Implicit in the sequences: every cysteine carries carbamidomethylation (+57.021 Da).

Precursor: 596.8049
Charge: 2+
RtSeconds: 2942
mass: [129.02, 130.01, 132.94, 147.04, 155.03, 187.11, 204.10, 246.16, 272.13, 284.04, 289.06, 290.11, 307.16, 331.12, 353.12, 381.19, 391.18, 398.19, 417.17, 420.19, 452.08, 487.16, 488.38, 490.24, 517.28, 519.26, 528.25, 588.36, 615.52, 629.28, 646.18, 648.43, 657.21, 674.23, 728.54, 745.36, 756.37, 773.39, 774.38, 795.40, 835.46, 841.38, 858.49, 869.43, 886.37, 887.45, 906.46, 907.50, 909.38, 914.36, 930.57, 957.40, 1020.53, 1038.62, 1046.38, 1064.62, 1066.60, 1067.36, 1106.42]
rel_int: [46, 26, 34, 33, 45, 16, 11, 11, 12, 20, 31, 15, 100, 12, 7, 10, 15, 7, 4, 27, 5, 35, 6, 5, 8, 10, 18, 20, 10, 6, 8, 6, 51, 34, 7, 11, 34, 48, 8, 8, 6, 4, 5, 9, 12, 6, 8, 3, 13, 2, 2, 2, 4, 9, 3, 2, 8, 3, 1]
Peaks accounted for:
ion	m/z
y1 +K	147.04
y2 +C	307.16
y3 +L	420.19
y4 +V	519.26
y6 +FE	795.40
y7 +N	909.38
y8 +E	1038.62
b1 +[Delta:H(2)C(2)]-K	155.03
b2 +E	284.04
b3 +N	398.19
b5 +FE	674.23
b6 +V	773.39
b7 +L	886.37
b8 +C	1046.38
y1-H2O	129.02
y2-H2O	289.06
y8-H2O	1020.53
b3-NH3	381.19
b4-NH3	528.25
b5-NH3	657.21
b7-NH3	869.43
a4	517.28
a6	745.36
a7	858.49
b6 iso1	774.38
b7 iso1	887.45
Interpretation: [Delta:H(2)C(2)]-KENFEVLCK - 90%
Precursor mass error: -0.5 ppm | Intensity explained: 62% | Source protein: Serotransferrin (TF, Q29443) | Position in protein: 582-590 | Species: Bos taurus | Measured neutral mass: 1191.595 Da

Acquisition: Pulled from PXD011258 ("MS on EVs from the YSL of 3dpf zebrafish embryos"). Source species: Danio rerio. The proteins underwent trypsin digestion. Instrument: LTQ Orbitrap, HCD. The fragment scans are low resolution (about ±0.5 m/z).